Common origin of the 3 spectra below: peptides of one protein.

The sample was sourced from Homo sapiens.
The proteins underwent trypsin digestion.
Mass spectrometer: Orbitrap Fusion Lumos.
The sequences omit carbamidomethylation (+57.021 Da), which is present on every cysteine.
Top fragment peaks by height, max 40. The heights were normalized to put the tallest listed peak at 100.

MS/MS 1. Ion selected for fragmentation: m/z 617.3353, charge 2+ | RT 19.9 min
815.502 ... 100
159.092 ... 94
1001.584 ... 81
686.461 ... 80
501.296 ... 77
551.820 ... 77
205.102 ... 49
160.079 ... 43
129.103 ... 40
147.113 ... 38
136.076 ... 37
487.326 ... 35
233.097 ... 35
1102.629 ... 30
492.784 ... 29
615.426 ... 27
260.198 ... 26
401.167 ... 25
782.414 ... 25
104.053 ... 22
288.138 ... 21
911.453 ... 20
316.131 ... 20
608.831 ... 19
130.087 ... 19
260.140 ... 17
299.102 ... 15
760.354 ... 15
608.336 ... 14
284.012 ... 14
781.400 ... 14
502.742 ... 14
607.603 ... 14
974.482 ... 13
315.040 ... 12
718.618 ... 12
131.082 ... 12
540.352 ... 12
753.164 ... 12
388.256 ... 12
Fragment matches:
mz,ion
147.113,y1 +K
260.198,y2 +L
388.256,y3 +Q
487.326,y4 +V
615.426,y5 +K
686.461,y6 +A
815.502,y7 +E
1001.584,y8 +W
501.296,y8^2+
1102.629,y9 +T
551.820,y9^2+
233.097,b2 +MT
974.482,b8
129.103,y1-18
130.087,y1-17
492.784,y8-17^2+
401.167,b3-18
205.102,a2
608.336,parent-18^2+
608.831,parent-17^2+
260.140,internal-TW-28
288.138,internal-TW
316.131,internal-WE
104.053,imm(M)
159.092,imm(W)
Ranking:
#1 MTWEAKVQLK (prob. 0.99)

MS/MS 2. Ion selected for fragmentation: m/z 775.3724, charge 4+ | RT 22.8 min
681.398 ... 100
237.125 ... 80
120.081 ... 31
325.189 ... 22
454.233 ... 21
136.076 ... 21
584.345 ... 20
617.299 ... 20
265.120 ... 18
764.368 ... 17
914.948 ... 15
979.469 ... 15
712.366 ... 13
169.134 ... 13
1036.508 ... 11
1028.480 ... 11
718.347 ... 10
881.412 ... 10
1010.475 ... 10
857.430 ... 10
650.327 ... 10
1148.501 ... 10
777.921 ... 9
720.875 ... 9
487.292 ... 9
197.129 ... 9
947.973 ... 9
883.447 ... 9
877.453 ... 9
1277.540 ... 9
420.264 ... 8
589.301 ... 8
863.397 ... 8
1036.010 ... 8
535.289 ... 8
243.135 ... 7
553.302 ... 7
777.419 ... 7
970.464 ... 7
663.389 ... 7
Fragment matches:
mz,ion
487.292,y4
584.345,y5 +P
681.398,y6 +P
720.875,y12^2+
777.419,y13^2+ +I
857.430,y14^2+ +C
914.948,y15^2+ +D
979.469,y16^2+ +E
1036.010,y17^2+ +L
265.120,b2 +TY
589.301,b5 +PVQ
718.347,b6 +E
881.412,b7 +Y
1028.480,b8 +F
663.389,y6-18
712.366,y12-17^2+
970.464,y16-18^2+
863.397,b7-18
1010.475,b8-18
237.125,a2
169.134,internal-PV-28
197.129,internal-PV
243.135,internal-LE
325.189,internal-PVQ
420.264,internal-PPPK
454.233,internal-PVQE
535.289,internal-PPPKD
617.299,internal-PVQEY
764.368,internal-PVQEYF
120.081,imm(F)
136.076,imm(Y)
777.921,y13^2+ 13C
1036.508,y17^2+ 13C
Ranking:
#1 TYPVQEYFLEDCIQM(ox)THFVPPPKDK (prob. 0.99)

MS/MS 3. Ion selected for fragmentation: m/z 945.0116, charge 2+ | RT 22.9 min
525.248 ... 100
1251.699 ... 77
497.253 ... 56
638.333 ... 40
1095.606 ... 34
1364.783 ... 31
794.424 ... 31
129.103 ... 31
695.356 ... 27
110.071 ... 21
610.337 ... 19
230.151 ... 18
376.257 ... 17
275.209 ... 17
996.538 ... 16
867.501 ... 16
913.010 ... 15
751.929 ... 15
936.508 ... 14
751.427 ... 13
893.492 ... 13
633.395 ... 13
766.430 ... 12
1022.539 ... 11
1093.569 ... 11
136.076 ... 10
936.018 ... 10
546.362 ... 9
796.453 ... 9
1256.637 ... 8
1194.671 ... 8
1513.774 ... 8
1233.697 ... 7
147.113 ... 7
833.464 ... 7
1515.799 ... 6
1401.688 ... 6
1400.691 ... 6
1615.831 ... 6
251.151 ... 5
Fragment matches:
mz,ion
147.113,y1 +K
275.209,y2 +K
376.257,y3 +T
546.362,y5 +GL
633.395,y6 +S
796.453,y7 +Y
867.501,y8 +A
996.538,y9 +E
1095.606,y10 +V
1194.671,y11 +V
1251.699,y12 +G
1364.783,y13 +L
751.427,y14^2+ +H
525.248,b4
638.333,b5 +L
695.356,b6 +G
794.424,b7 +V
893.492,b8 +V
1022.539,b9 +E
1093.569,b10 +A
1256.637,b11 +Y
1400.691,b13 +SG
1513.774,b14 +L
129.103,y1-18
1233.697,y12-18
497.253,a4
610.337,a5
766.430,a7
936.018,parent-18^2+
936.508,parent-17^2+
230.151,internal-TK
251.151,internal-HL
110.071,imm(H)
136.076,imm(Y)
751.929,y14^2+ 13C
1401.688,b13 13C
Ranking:
#1 (pyro)-QLYHLGVVEAYSGLTKK (prob. 0.99)

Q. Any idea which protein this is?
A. ATP-dependent RNA helicase A (DHX9, Q08211).

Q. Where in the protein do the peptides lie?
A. QLYHLGVVEAYSGLTKK (249-265), TYPVQEYFLEDCIQMTHFVPPPKDK (567-591), MTWEAKVQLK (952-961).

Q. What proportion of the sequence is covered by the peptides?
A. 52 of 1270 residues (4%).